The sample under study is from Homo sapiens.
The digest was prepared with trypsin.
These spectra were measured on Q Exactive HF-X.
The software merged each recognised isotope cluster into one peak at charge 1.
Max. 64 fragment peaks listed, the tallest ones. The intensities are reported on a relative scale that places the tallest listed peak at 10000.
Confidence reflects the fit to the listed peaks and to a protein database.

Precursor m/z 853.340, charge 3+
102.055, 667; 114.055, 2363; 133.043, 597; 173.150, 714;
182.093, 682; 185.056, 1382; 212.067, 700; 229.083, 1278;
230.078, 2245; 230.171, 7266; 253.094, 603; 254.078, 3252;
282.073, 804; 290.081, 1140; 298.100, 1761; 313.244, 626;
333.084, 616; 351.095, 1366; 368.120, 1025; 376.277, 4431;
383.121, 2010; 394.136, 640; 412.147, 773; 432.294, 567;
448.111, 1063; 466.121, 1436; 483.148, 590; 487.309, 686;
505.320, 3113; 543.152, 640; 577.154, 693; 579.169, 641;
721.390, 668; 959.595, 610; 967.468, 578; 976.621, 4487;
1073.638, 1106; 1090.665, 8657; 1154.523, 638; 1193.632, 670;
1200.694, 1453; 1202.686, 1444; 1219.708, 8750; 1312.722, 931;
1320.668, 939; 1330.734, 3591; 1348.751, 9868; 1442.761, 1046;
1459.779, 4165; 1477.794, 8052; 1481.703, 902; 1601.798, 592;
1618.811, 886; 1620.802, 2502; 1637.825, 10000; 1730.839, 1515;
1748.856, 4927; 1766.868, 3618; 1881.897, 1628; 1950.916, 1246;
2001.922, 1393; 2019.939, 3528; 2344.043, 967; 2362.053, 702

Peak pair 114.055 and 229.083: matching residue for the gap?
The interval measures 115.028 and matches aspartate (D), residue mass 115.027.

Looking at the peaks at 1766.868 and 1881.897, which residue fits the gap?
The gap comes to 115.029. The residue that fits is aspartate (D), residue mass 115.027.

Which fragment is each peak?
376.277 y1, 505.320 y2, 976.621 y4, 1090.665 y5, 1219.708 y6, 1348.751 y7, 1477.794 y8, 1637.825 y9, 1766.868 y10, 1881.897 y11, 114.055 b1, 229.083 b2, 487.309 y2-18, 959.595 y4-17, 1073.638 y5-17, 1202.686 y6-17, 1330.734 y7-18, 1459.779 y8-18, 1620.802 y9-17, 1748.856 y10-18, 1950.916 y12-98, 412.147 b4-98, 230.078 int(DN), 290.081 int(EC(cam)), 102.055 E immonium, 133.043 C(cam) immonium, 230.171 tag ion

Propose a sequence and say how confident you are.
(ac)-ADNS(ph)S(ph)DEC(cam)EEENNK(tmt)EK(tmt) (confidence 99%)

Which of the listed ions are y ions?
y1, y2, y4, y5, y6, y7, y8, y9, y10 and y11.

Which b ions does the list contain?
b1 and b2.

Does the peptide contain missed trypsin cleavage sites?
Count: 1. Location: after K14.